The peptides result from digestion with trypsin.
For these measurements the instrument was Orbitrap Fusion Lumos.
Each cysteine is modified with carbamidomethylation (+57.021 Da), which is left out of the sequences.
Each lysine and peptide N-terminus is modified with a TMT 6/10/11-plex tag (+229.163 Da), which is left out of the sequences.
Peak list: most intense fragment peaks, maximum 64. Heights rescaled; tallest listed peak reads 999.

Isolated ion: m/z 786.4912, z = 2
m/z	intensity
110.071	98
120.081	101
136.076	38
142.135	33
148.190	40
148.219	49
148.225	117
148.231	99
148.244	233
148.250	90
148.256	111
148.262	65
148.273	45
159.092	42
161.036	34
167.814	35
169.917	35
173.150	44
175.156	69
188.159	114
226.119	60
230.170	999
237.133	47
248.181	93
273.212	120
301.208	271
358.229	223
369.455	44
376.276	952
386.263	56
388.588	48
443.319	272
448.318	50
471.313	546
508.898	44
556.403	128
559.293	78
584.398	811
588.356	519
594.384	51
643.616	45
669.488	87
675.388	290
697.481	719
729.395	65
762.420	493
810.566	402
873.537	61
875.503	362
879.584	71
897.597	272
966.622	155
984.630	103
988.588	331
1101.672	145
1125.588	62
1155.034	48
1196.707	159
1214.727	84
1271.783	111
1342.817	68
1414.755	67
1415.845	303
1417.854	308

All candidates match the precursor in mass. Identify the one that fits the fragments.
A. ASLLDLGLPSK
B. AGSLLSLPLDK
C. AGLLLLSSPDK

Choice C (AGLLLLSSPDK). For the b and y ions, the match counts are 4 for A, 5 for B and 17 for C.

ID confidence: 0.99
Fragment assignments: 376.276: y(1); 588.356: y(3); 675.388: y(4); 762.420: y(5); 875.503: y(6); 988.588: y(7); 1101.672: y(8); 1271.783: y(10); 301.208: b(1); 358.229: b(2); 471.313: b(3); 584.398: b(4); 697.481: b(5); 810.566: b(6); 897.597: b(7); 984.630: b(8); 1196.707: b(10); 879.584: b(7)-H2O; 966.622: b(8)-H2O; 273.212: a(1); 443.319: a(3); 556.403: a(4); 669.488: a(5); 230.170: tag ion